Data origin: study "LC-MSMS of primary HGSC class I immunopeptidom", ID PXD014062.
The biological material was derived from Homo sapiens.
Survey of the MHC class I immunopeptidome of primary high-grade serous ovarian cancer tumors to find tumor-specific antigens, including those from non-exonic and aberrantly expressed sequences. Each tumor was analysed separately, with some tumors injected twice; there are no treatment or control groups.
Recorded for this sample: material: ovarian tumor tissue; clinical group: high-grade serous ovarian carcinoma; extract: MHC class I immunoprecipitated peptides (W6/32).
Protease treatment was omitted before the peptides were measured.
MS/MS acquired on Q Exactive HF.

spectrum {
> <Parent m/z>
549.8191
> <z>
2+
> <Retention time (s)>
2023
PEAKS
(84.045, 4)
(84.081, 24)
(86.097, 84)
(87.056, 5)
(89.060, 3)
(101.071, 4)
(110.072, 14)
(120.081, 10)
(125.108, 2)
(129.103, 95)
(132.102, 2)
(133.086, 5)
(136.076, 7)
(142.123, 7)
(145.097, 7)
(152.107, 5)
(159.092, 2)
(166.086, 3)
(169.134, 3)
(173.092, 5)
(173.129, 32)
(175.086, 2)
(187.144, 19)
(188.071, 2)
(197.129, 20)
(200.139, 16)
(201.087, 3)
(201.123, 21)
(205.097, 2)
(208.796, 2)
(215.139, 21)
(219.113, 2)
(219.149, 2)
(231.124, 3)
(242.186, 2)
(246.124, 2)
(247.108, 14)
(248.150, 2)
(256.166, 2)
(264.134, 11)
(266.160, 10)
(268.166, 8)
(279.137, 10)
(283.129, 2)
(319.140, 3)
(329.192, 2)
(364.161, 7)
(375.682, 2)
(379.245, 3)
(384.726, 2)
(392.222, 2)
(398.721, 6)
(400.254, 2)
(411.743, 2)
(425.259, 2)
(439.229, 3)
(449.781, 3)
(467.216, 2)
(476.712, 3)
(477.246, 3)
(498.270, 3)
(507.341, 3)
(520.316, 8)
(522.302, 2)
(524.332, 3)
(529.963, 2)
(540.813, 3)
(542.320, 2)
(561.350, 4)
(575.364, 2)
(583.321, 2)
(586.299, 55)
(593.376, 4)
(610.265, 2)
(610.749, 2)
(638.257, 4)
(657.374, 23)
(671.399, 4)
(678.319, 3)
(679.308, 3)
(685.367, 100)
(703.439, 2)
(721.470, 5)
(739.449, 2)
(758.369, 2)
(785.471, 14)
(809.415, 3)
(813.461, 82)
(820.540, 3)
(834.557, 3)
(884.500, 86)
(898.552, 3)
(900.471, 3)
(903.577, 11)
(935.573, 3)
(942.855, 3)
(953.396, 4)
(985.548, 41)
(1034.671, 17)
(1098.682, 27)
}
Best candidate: LTAKVFRTY, 99%
Mods: none
Formula: C52H83N13O13
Calculated mass: 1097.6233 Da
Matched intensity: 55%
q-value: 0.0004
Neutral mass: 1097.624 Da
Residues the ladder does not order: T8-Y9
Explained peaks: 685.367 = y5; 884.500 = y7; 86.097 = immonium L/I; 813.461 = y6; 586.299 = y4; 985.548 = y8; 84.081 = immonium K-NH3; 215.139 = b2; 197.129 = b2-H2O; 187.144 = a2; 200.139 = int AK; 120.081 = immonium F; 268.166 = b3-H2O; 145.097 = int TA-CO; 136.076 = immonium Y; 398.721 = y6-NH3++; 173.092 = int TA; 540.813 = prec-H2O++; 439.229 = y3; 400.254 = int TAKV; 283.129 = y2
Probably co-isolated: SLIKHKIM[Oxidation]L/2 at m/z 549.84, with 132.102 = y1; 201.123 = b2; 279.137 = y2; 392.222 = y3; 520.316 = y4; 657.374 = y5; 785.471 = y6; 820.540 = b7; 898.552 = y7